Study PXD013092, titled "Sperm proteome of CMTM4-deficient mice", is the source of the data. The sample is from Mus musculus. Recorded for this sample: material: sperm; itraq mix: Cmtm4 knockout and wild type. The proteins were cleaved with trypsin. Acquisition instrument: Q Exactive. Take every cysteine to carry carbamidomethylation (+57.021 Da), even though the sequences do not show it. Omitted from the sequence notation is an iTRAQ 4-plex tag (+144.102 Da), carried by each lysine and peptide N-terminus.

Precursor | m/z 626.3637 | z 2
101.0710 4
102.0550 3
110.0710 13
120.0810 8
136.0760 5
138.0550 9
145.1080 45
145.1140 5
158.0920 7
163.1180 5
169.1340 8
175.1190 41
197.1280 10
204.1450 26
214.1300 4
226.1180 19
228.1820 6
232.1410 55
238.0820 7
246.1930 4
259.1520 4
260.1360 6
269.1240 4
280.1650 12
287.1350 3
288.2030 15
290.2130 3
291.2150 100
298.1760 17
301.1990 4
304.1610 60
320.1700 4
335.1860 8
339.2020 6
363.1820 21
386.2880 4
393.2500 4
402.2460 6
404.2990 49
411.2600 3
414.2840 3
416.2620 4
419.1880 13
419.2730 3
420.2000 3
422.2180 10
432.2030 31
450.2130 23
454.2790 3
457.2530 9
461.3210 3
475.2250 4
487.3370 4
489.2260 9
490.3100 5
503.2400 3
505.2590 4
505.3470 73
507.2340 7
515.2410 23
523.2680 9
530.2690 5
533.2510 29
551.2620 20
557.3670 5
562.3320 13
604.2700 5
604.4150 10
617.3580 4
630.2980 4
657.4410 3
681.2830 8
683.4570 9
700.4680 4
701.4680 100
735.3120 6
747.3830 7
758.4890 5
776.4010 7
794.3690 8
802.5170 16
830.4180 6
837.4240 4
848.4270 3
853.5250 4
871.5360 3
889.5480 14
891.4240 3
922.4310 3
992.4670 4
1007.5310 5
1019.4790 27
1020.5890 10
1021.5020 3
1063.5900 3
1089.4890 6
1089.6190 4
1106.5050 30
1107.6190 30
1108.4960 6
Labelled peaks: {"701.4680": "y5", "291.2150": "y1", "505.3470": "y3", "232.1410": "b1", "404.2990": "y2", "145.1080": "intact tag", "432.2030": "b3-H2O", "533.2510": "b4-H2O", "204.1450": "a1", "450.2130": "b3", "363.1820": "b2", "551.2620": "b4", "298.1760": "TPV internal", "802.5170": "y6", "889.5480": "y7", "280.1650": "TPV-H2O internal", "604.4150": "y4", "1020.5890": "y8", "197.1280": "PV internal", "422.2180": "a3", "523.2680": "a4", "683.4570": "y5-H2O", "335.1860": "a2", "169.1340": "PV-CO internal", "747.3830": "b6", "830.4180": "b7-H2O", "386.2880": "y2-H2O", "617.3580": "prec-H2O^2+", "393.2500": "y6-NH3^2+", "630.2980": "b5-H2O", "487.3370": "y3-H2O", "411.2600": "PVTL internal", "848.4270": "b7", "871.5360": "y7-H2O"}
Ranking:
* SMSTPVTLK (0.99)
Modifications: only the fixed ones
Chemical formula: C49[13C]6H98N12[15N]2O16S
Theoretical neutral mass: 1250.7148 Da
Precursor error: -1.6 ppm
Matched intensity: 57%
Backbone bonds with an ion: 8 of 8
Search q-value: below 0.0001
Observed mass: 1250.713 Da